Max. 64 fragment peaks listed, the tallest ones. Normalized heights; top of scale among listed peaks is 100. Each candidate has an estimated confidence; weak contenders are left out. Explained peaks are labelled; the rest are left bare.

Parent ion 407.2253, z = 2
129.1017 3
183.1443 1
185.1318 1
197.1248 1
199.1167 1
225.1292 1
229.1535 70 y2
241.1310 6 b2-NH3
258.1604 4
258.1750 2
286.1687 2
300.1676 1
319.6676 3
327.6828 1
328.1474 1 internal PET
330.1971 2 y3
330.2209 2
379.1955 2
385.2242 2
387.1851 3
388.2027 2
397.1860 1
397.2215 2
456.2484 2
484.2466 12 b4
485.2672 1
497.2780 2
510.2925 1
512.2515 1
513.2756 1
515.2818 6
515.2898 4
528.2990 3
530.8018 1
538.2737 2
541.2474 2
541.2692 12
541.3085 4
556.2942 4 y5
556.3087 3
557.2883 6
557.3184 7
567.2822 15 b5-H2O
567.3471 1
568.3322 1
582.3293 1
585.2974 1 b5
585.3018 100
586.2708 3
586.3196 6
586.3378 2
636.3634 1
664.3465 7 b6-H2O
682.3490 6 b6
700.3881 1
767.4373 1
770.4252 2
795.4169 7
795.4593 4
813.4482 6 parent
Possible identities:
  TRPETPL, 0.95
Modifications: none
Calculated mass: 812.4392 Da
Error: -3.9 ppm
Share of listed intensity explained: 37%
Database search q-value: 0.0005
Neutral mass: 812.436 Da

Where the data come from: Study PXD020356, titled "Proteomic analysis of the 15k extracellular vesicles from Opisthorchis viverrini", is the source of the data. This sample is of Opisthorchis viverrini origin. Proteins were proteolysed with trypsin. Measurements were performed with TripleTOF 6600 as the instrument.